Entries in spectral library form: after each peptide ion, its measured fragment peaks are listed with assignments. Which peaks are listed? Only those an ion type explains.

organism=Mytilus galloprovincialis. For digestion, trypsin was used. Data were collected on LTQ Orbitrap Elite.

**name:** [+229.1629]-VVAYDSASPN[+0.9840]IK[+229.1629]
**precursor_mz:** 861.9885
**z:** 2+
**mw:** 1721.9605
136.076|12 <immonium Y>
230.170|100 <whole tag>
300.120|6 <int SPN[+0.9840]>
301.244|32 <a1>
329.239|50 <b1>
376.276|30 <y1>
400.313|5 <a2>
428.307|30 <b2>
471.349|5 <a3>
489.360|29 <y2>
499.344|21 <b3>
662.407|5 <b4>
701.438|18 <y4>
777.432|23 <b5>
788.472|7 <y5>
864.466|12 <b6>
935.498|12 <b7>
946.534|5 <y7>
1022.527|5 <b8>
Chance of being right: 95%